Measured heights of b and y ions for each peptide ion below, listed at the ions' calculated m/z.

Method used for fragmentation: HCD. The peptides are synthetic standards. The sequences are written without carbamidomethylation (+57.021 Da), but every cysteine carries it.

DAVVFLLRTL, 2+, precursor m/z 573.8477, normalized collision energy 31
132.102: 6.00 "y1"
187.071: 50.00 "b2"
233.150: 8.00 "y2"
286.140: 89.99 "b3"
381.747: 2.00 "y6(2+)"
385.208: 17.00 "b4"
389.251: 17.00 "y3"
502.335: 30.00 "y4"
532.277: 5.00 "b5"
615.419: 36.01 "y5"
645.361: 2.00 "b6"
762.487: 100.00 "y6"
861.556: 66.02 "y7"
914.546: 6.00 "b8"
960.624: 5.00 "y8"
1015.594: 2.00 "b9"

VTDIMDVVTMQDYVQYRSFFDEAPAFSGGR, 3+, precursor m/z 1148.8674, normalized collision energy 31
175.119: 17.29 "y1"
201.123: 46.92 "b2"
289.162: 6.17 "y3"
316.150: 100.00 "b3"
376.194: 6.17 "y4"
429.234: 25.93 "b4"
523.262: 4.94 "y5"
560.275: 6.17 "b5"
675.302: 35.79 "b6"
691.352: 27.15 "y7"
762.389: 34.57 "y8"
772.368: 14.82 "y14(2+)"
774.370: 20.98 "b7"
853.900: 9.88 "y15(2+)"
873.439: 8.64 "b8"
891.432: 67.92 "y9"
917.929: 13.57 "y16(2+)"
967.463: 11.11 "y17(2+)"
974.486: 4.94 "b9"
1006.459: 12.35 "y10"
1048.995: 50.63 "y18(2+)"
1106.508: 14.82 "y19(2+)"
1153.527: 7.41 "y11"
1170.538: 24.69 "y20(2+)"
1236.058: 27.15 "y21(2+)"
1286.582: 64.21 "y22(2+)"
1336.116: 49.39 "y23(2+)"
1385.650: 20.98 "y24(2+)"
1387.628: 14.82 "y13"
1443.164: 23.46 "y25(2+)"
1508.684: 23.46 "y26(2+)"

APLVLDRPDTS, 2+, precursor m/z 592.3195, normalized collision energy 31
169.097: 39.99 "b2"
207.098: 1.00 "y2"
282.181: 41.99 "b3"
381.250: 20.00 "b4"
419.177: 5.00 "y4"
489.274: 2.00 "b9(2+)"
494.334: 2.00 "b5"
539.798: 3.00 "b10(2+)"
556.801: 42.99 "y10(2+)"
575.278: 12.00 "y5"
609.361: 1.00 "b6"
690.305: 37.99 "y6"
765.462: 5.00 "b7"
803.389: 100.00 "y7"
902.458: 75.00 "y8"
977.541: 2.00 "b9"
1015.542: 46.00 "y9"
1112.595: 4.00 "y10"

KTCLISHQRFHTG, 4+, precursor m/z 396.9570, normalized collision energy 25
177.087: 5.00 "y2"
195.594: 1.00 "b3(2+)"
294.816: 1.00 "y7(3+)"
323.827: 4.00 "y8(3+)"
361.521: 3.00 "y9(3+)"
373.191: 1.00 "y6(2+)"
390.181: 15.00 "b3"
441.720: 13.00 "y7(2+)"
452.559: 3.00 "y11(3+)"
470.247: 7.00 "b11(3+)"
485.236: 100.00 "y8(2+)"
486.242: 28.00 "y12(3+)"
503.265: 28.00 "b4"
541.778: 28.00 "y9(2+)"
598.320: 8.00 "y10(2+)"
616.349: 1.00 "b5"
678.336: 2.00 "y11(2+)"
745.374: 4.00 "y6"

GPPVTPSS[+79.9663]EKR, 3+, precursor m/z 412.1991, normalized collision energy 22
155.081: 23.00 "b2"
175.119: 2.00 "y1"
252.134: 3.00 "b3"
303.214: 2.00 "y2"
392.173: 6.00 "y6(2+)"
442.697: 12.00 "y7(2+)"
540.758: 100.00 "y9(2+)"
783.340: 10.00 "y6"
884.387: 6.00 "y7"

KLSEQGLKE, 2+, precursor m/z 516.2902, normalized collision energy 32
148.060: 17.64 "y1"
242.186: 23.53 "b2"
276.155: 61.74 "y2"
329.218: 2.94 "b3"
389.239: 5.88 "y3"
446.261: 14.70 "y4"
458.261: 2.94 "b4"
574.320: 11.76 "y5"
586.320: 5.88 "b5"
643.341: 23.53 "b6"
703.362: 11.76 "y6"
756.425: 70.57 "b7"
790.394: 100.00 "y7"
884.520: 8.82 "b8"
903.478: 67.62 "y8"